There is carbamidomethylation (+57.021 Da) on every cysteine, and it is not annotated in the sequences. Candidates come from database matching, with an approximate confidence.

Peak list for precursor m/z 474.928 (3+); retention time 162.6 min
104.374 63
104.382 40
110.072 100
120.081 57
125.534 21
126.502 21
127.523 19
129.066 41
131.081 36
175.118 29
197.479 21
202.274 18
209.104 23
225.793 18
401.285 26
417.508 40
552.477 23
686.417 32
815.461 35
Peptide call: AGSALAHELGDLIR
Chance of being right: 90%
PTMs: none; Molecular formula: C61H103N19O20; Share of listed intensity explained: 40%; Bonds covered: 5 of 13; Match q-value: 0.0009; Source protein: Protein HemX (L490_1890, A0ABR4RE87); Protein positions: 289-302; Taxon: Bordetella bronchiseptica; Neutral mass: 1421.762 Da; Stretches of unproven order: A1-G2, S3-H7, L9-D11
Labelled peaks:
104.374 63 "unassigned"
104.382 40 "unassigned"
110.072 100 "imm H"
120.081 57 "unassigned"
125.534 21 "unassigned"
126.502 21 "unassigned"
127.523 19 "unassigned"
129.066 41 "b2"
131.081 36 "unassigned"
175.118 29 "y1"
197.479 21 "unassigned"
202.274 18 "unassigned"
209.104 23 "unassigned"
225.793 18 "unassigned"
401.285 26 "y3"
417.508 40 "unassigned"
552.477 23 "unassigned"
686.417 32 "y6"
815.461 35 "y7"

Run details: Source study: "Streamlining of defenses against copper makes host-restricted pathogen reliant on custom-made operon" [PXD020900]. Derived from Bordetella bronchiseptica. The sample: material: cells; medium: Stainer-Scholte medium. Peptides were generated by digestion with trypsin. The peptides were measured on Q Exactive.